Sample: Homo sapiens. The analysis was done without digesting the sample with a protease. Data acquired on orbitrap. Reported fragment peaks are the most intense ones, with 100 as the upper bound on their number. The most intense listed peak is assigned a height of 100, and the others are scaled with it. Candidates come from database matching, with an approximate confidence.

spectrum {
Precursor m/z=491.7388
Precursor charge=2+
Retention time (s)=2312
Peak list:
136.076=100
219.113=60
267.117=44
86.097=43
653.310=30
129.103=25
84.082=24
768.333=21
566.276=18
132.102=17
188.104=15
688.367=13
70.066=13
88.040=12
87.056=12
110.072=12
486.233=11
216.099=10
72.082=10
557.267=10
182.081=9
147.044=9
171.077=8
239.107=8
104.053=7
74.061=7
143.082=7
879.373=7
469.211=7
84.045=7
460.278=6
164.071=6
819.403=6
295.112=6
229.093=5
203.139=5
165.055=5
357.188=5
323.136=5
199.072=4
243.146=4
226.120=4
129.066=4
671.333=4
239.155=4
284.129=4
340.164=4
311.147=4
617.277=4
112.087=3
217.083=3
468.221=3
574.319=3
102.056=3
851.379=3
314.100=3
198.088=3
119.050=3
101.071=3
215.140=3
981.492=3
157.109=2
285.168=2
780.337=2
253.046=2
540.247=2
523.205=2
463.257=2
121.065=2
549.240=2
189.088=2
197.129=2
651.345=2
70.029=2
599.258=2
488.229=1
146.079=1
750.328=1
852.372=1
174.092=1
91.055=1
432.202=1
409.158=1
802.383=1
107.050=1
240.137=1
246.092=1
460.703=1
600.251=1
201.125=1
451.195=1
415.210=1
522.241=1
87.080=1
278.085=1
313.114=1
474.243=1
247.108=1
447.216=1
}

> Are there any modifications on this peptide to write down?
The answer is no.

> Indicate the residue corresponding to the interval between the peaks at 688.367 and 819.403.
A gap of 131.036 fits methionine (M), residue mass 131.040.

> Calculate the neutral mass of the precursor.
The calculation (m/z − 1.00728) × 2 returns 981.463 Da.

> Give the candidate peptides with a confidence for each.
YMNNKEAL
How sure: 99%
Next best: none

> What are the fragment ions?
y1 +L 132.102, y2 +A 203.139, y4 +KE 460.278, y5 +N 574.319, y6 +N 688.367, y7 +M 819.403, b2 +YM 295.112, b3 +N 409.158, b4 +N 523.205, b6 +KE 780.337, b7 +A 851.379, y6-NH3 671.333, y7-NH3 802.383, a2 267.117, int. NNK 357.188, int. NNKE 486.233, int. MNNK 488.229, Imm-E-H2O 84.045, Imm-K-NH3 84.082, Imm-L/I 86.097, Imm-N 87.056, Imm-E 102.056, Imm-M 104.053, Imm-Y 136.076

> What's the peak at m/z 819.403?
That peak, m/z 819.403, is y7: the last 7 residues (MNNKEAL), charge 1+.

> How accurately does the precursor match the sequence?
We calculate m/z 491.7368, so the error is +4.1 ppm.